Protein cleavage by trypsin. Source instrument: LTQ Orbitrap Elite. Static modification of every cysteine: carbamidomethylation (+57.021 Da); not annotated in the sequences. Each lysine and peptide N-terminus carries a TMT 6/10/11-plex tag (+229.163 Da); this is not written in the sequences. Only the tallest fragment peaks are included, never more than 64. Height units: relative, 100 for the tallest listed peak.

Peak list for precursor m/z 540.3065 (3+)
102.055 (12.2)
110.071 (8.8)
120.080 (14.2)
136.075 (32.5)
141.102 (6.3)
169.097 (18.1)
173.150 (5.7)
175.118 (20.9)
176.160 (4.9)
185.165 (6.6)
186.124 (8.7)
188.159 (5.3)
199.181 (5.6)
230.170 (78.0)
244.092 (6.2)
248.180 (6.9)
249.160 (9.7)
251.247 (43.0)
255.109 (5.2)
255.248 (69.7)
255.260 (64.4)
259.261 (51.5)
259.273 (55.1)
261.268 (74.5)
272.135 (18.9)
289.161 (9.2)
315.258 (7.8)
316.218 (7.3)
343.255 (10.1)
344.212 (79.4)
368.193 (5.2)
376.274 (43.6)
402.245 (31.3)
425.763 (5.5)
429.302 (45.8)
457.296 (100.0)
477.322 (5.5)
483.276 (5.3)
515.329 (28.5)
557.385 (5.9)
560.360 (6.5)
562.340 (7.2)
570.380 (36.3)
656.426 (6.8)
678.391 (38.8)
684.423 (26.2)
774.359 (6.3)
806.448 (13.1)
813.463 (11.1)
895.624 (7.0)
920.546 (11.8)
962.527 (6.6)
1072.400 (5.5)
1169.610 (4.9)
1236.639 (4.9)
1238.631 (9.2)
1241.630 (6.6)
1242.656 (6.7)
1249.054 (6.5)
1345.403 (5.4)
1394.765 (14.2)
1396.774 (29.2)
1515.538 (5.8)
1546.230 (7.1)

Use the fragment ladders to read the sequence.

Neutral precursor mass: 1617.898 Da, from m/z 540.3065 at charge 3+.

Starting from water plus a proton (19.018), the y series reads from the C-terminus:
y1 175.118: +156.100 = R
y2 289.161: +114.043 = N
y3 402.245: +113.084 = L/I
y4 515.329: +113.084 = L/I
y5 678.391: +163.062 = Y
y6 806.448: +128.057 = Q
Remainder from the last y ion to MH+: 812.46 = residues left unassigned

The b ions, taken from the N-terminus, build up from a proton (1.007):
b1 344.212: +343.205 = N with the terminal +229.16
b2 457.296: +113.084 = L/I
b3 570.380: +113.084 = L/I
b4 684.423: +114.043 = N
b5 813.463: +129.040 = E

Match: NIINEQYILNR, calculated mass 1617.904 Da. Note that the steps do not separate L from I.

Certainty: 99%
Fragment matches: {"imm. E": 102.055, "imm. Y": 136.075, "y1": 175.118, "whole tag": 230.170, "y2-NH3": 272.135, "y2": 289.161, "a1": 316.218, "b1": 344.212, "y3": 402.245, "a2": 429.302, "b2": 457.296, "y4": 515.329, "b3": 570.380, "a4": 656.426, "y5": 678.391, "b4": 684.423, "y6": 806.448, "b5": 813.463}